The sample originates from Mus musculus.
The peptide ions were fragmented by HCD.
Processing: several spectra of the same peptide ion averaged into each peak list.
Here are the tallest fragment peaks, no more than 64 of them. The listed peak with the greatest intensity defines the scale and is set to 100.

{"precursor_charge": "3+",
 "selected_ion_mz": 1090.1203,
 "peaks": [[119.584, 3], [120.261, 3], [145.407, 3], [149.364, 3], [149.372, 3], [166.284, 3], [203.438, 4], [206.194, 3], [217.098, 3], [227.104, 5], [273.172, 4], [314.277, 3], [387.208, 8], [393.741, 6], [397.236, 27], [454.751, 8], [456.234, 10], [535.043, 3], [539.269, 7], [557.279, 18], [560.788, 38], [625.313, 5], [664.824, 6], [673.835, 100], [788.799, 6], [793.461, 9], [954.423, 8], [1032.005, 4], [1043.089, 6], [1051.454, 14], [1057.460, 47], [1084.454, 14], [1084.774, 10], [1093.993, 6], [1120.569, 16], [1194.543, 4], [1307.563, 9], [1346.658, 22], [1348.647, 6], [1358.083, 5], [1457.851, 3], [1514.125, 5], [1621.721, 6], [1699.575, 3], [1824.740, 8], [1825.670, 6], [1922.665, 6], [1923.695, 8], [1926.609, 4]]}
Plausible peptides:
1. [iTRAQ4plex]-QNS[Phospho]TPESDYDNTAC[Carbamidomethyl]DPEPDDTGSTRK[iTRAQ4plex] (60%)
2. [iTRAQ4plex]-QNST[Phospho]PESDYDNTAC[Carbamidomethyl]DPEPDDTGSTRK[iTRAQ4plex] (25%)
The site of the modification is ambiguous.
Protein match: ARF GTPase-activating protein GIT2 (Git2, Q9JLQ2)
Residues: 533-558
Annotated peaks for the leading candidate:
* 227.104 = PE internal
* 273.172 = b1
* 387.208 = b2
* 397.236 = y6^2
* 454.751 = y7^2
* 456.234 = b3-H3PO4
* 557.279 = b4-H3PO4
* 560.788 = y9^2
* 625.313 = y10^2
* 664.824 = y11-H2O^2
* 673.835 = y11^2
* 793.461 = y6
* 954.423 = y16^2
* 1057.460 = precursor-H3PO4^3
* 1084.454 = precursor-NH3^3
* 1084.774 = precursor-NH3^3 isotope
* 1120.569 = y9
* 1307.563 = y22^2
* 1346.658 = y11
* 1358.083 = y23^2
* 1621.721 = y13
* 1824.740 = b15-H3PO4
* 1922.665 = b15
* 1923.695 = b15 isotope